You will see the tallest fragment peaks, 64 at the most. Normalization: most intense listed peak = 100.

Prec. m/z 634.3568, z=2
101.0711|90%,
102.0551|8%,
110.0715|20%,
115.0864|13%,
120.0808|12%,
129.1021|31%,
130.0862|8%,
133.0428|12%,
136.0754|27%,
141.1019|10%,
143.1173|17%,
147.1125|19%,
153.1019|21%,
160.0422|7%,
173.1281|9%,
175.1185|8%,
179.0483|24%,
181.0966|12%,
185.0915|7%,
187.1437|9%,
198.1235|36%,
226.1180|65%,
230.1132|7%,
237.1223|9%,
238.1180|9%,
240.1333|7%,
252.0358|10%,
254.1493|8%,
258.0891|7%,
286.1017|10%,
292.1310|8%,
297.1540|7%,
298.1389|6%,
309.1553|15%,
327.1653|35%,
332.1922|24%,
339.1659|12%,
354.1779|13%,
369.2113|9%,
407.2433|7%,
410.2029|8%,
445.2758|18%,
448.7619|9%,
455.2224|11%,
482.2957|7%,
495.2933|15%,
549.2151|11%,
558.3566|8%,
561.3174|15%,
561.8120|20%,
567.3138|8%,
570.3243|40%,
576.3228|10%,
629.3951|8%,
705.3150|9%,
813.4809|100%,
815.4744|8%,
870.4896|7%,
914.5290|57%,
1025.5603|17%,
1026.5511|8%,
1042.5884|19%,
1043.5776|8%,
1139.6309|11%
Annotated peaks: 147.1125 = y1 | 332.1922 = y3 | 445.2758 = y4 | 558.3566 = y5 | 629.3951 = y6 | 813.4809 = y8 | 407.2433 = y8++ | 914.5290 = y9 | 1042.5884 = y10 | 1139.6309 = y11 | 570.3243 = y11++ | 226.1180 = b2 | 354.1779 = b3 | 455.2224 = b4 | 129.1021 = y1-H2O | 130.0862 = y1-NH3 | 448.7619 = y9-H2O++ | 1025.5603 = y10-NH3 | 561.3174 = y11-H2O++ | 561.8120 = y11-NH3++ | 101.0711 = a1 | 198.1235 = a2 | 185.0915 = internal PS | 230.1132 = internal QT | 309.1553 = internal PQT-H2O | 327.1653 = internal PQT | 369.2113 = internal PSAL | 482.2957 = internal PSALL
Candidate sequences:
- (cam)-APQTPSALLGQK	probable
Mods: carbamidomethylation on the N-terminus; Theoretical neutral mass: 1266.6932 Da; Intensity explained: 64%; Cleavages seen: 9 of 11; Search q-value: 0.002; Protein match: DNA-binding protein RFX7 (RFX7, Q2KHR2); Location: 561-572; Organism: Homo sapiens; Order taken from the database: P5-S6, G10-Q11

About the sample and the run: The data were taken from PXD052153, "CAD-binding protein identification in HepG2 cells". The analysed material came from Homo sapiens. Sample conditions: strain: HepG2; material: cell lysate; genotype: stable expression of FLAG-tagged CAD; treatment: pull-down with bait FLAG-CAD; extract: anti-FLAG M2 affinity purification, on-bead tryptic digest. Digestion of the proteins employed trypsin. Fragmentation by HCD; spectra measured on Q Exactive.